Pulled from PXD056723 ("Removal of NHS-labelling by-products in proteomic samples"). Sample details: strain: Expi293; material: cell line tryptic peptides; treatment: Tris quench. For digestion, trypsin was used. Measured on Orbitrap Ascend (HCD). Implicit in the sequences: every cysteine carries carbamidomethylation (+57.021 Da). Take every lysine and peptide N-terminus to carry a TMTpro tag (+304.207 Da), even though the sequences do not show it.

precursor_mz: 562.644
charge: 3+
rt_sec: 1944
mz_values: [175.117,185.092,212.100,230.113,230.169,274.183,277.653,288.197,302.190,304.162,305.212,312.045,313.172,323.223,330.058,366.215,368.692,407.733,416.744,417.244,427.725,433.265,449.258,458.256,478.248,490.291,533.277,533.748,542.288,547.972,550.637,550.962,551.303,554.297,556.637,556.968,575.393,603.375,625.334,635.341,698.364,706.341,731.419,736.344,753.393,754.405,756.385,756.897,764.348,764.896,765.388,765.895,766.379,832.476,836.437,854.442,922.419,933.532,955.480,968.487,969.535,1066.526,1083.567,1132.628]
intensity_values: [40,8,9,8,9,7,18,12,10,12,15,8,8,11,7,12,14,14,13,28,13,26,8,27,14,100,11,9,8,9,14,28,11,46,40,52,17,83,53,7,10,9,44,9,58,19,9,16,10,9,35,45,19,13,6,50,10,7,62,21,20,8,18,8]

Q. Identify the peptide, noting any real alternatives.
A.
  QGLQTTQAHLER [confident]

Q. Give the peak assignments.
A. 175.117 (y_1); 304.162 (y_2); 417.244 (y_3); 554.297 (y_4); 277.653 (y_4^2); 625.334 (y_5); 313.172 (y_5^2); 753.393 (y_6); 854.442 (y_7); 427.725 (y_7^2); 955.480 (y_8); 478.248 (y_8^2); 433.265 (b_1); 490.291 (b_2); 603.375 (b_3); 731.419 (b_4); 832.476 (b_5); 933.532 (b_6); 1132.628 (b_8); 635.341 (b_9^2); 368.692 (y_6-NH3^2); 836.437 (y_7-H2O); 1066.526 (y_9-NH3); 533.277 (y_9-H2O^2); 556.637 (prec-H2O^3); 556.968 (prec-NH3^3); 212.100 (int. QT-H2O); 230.113 (int. QT); 305.212 (tag ion)

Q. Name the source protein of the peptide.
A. GTPase-activating protein and VPS9 domain-containing protein 1 (GAPVD1, Q14C86, Homo sapiens), residues 1222 to 1233 (not unique: other genes encoding it, 1).